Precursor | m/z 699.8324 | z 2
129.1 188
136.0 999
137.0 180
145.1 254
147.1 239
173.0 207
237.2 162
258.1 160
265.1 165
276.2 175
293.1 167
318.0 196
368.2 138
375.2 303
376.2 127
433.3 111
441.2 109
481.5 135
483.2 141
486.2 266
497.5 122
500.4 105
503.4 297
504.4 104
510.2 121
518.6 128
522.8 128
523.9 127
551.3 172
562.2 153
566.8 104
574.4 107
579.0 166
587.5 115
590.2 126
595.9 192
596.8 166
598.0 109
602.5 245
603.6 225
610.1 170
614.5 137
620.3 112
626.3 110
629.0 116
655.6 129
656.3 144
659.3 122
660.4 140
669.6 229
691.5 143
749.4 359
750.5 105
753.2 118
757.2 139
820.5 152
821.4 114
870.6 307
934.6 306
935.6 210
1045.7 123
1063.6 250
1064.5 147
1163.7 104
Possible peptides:
#1 ATYENAM[+15.9949]VQVEK, 99%
Monoisotopic mass: 1397.6497 Da; Precursor mass error: +0.4 ppm; Share of listed intensity explained: 48%; Cleavages seen: 10 of 11; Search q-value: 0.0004; From protein: Phage shock protein A, PspA (Ccel_0025, B8I3T6); Organism: Ruminiclostridium cellulolyticum
Fragment ions: y1-H2O = 129.1; Imm-Y = 136.0; a2 = 145.1; y1 = 147.1; b2 = 173.0; y2-H2O = 258.1; y2 = 276.2; b3-H2O = 318.0; y3 = 375.2; y4-NH3 = 486.2; y4 = 503.4; y4 iso1 = 504.4; a5 = 551.3; b5-NH3 = 562.2; y5 = 602.5; y6 = 749.4; y6 iso1 = 750.5; y7 = 820.5; y8 = 934.6; y8 iso1 = 935.6; y9 = 1063.6; y9 iso1 = 1064.5

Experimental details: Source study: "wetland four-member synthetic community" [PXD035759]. The sample: organism: Ruminiclostridium cellulolyticum + Desulfovibrio vulgaris + Methanospirillum hungatei + Methanosaeta concilii; strain: H10 + Hildenborough + JF-1 + GP6; material: cells (quad-culture cell pellet); medium: modified VM medium with 10 g/L cellulose. Digestion: trypsin. MS instrument: LTQ Orbitrap Elite | fragmentation: HCD. Fragment masses are of low resolution, good to about 0.5 m/z.